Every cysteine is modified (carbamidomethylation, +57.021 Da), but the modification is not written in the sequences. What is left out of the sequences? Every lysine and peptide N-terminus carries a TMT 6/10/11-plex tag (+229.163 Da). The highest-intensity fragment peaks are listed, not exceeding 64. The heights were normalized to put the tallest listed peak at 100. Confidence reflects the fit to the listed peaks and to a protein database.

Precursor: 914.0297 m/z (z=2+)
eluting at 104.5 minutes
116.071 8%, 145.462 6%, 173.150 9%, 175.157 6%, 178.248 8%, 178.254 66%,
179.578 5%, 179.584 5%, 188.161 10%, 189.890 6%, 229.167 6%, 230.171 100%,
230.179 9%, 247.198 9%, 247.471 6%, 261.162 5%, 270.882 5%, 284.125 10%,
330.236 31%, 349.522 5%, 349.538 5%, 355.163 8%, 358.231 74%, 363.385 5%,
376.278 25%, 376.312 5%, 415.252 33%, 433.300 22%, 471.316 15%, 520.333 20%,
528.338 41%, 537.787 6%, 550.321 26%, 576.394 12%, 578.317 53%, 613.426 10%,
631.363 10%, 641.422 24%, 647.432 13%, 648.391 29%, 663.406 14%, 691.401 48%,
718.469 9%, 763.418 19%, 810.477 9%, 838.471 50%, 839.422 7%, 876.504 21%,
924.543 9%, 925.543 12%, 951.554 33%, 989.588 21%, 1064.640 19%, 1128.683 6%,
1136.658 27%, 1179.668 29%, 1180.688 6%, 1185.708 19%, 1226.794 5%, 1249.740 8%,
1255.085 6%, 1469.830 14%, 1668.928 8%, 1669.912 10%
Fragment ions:
m/z 376.278: y1
m/z 433.300: y2
m/z 520.333: y3
m/z 648.391: y4
m/z 763.418: y5
m/z 876.504: y6
m/z 989.588: y7
m/z 1136.658: y8
m/z 1249.740: y9
m/z 1469.830: y11
m/z 358.231: b1
m/z 415.252: b2
m/z 578.317: b3
m/z 691.401: b4
m/z 838.471: b5
m/z 951.554: b6
m/z 1064.640: b7
m/z 1179.668: b8
m/z 631.363: y4-NH3
m/z 330.236: a1
m/z 550.321: a3
m/z 663.406: a4
m/z 810.477: a5
m/z 261.162: int(IF)
m/z 230.171: intact tag
Assignment: QGYIFLLDQSGK
Confidence: near certain, 99%
PTMs: only the fixed ones; Monoisotopic mass: 1826.0344 Da; Precursor mass error: +5.7 ppm; Matched intensity: 64%; Bond coverage: 11 of 11; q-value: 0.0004; From protein: Methyl-accepting chemotaxis sensory transducer with Cache sensor (Dhaf_1328, B8G266); Observed mass: 1826.045 Da; Residues whose order the peaks leave open: none
Another precursor seems to contribute: QLGLPADALAATVK, charge 2, m/z 913.57; its peaks: b2 471.316, b3 528.338, y3 576.394, b4 641.422, y4 647.432, y5 718.469, b7 924.543, y10 1185.708

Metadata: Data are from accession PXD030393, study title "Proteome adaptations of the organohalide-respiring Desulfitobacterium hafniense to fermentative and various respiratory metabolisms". The sample was sourced from Desulfitobacterium hafniense DCB-2. Sample details: strain: DCB-2; material: cells; extract: OFF-Gel peptide fraction; fraction: 06. Digestion enzyme: trypsin. Instrument = Orbitrap Fusion Lumos; fragmentation = HCD.